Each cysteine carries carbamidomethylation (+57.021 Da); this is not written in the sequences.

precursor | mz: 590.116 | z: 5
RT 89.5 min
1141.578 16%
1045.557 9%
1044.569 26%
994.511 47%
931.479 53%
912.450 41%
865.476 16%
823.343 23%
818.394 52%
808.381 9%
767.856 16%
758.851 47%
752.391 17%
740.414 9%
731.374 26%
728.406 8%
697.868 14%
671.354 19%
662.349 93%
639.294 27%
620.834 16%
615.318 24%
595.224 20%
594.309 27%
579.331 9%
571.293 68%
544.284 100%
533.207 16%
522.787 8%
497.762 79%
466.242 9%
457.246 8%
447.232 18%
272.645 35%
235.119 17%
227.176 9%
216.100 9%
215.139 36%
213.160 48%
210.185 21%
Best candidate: LVITGQEIPHACEVELLILSHHFYK
Probability correct: 90%
Modified residues: only the fixed ones; Formula: C136H212N34O37S; Bonds covered: 8 of 24; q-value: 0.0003; Precursor neutral mass: 2945.544 Da
Peak assignments:
213.160 → b2
457.246 → y3
466.242 → y7++
522.787 → y8++
579.331 → y9++
594.309 → y4
731.374 → y5
818.394 → y6
931.479 → y7
1044.569 → y8

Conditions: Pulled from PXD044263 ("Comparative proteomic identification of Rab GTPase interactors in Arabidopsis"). Organism: Arabidopsis thaliana. Experimental condition: strain: Col-0; material: roots; treatment: naphthyl acetic acid; dose: 5 µM; time: 3 days after treatment (17 days growth); medium: 0.3x Murashige and Skoog, 1% sucrose, liquid; extract: anti-GFP co-immunoprecipitation of crosslinked microsomes. The peptides come from proteins digested with trypsin. Spectra from Q Exactive.